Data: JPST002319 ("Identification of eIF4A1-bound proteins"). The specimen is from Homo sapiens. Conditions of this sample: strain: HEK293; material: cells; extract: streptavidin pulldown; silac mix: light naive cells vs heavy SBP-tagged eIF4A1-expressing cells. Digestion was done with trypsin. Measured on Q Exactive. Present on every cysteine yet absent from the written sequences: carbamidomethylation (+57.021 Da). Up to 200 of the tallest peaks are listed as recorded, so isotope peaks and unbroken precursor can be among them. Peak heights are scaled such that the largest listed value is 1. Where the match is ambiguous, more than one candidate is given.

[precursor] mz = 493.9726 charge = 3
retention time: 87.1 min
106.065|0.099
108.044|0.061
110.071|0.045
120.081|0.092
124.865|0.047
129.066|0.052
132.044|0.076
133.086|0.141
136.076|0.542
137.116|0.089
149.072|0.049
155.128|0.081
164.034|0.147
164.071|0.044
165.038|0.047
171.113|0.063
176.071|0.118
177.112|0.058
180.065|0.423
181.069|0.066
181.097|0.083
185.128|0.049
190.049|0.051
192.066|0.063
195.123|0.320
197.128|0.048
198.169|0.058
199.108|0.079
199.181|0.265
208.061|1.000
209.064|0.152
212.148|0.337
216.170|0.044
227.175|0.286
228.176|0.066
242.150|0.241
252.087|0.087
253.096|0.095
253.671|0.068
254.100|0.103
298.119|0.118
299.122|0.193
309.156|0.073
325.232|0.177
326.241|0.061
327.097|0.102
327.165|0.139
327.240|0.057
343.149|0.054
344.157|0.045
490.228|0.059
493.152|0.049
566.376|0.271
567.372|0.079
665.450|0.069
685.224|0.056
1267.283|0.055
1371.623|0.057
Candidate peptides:
#1 LLVPTQYVGAIIGK(+8.01), probability 99%
PTMs: a heavy SILAC label on K14
Calculated mass: 1478.8952 Da
Bond coverage: 7 of 13
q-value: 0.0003
Protein match: Insulin-like growth factor 2 mRNA-binding protein 1 (IGF2BP1, Q9NZI8)
Residues: 200-213
Precursor neutral mass: 1478.896 Da
Labelled peaks: y1 155.128, y2 212.148, y3 325.232, y6 566.376, y7 665.450, b2 227.175, b3 326.241, y1-18 137.116, y2-17 195.123, a2 199.181, GAI internal 242.150, PTQ-18 internal 309.156, PTQ internal 327.165, PTQY internal 490.228, imm Y 136.076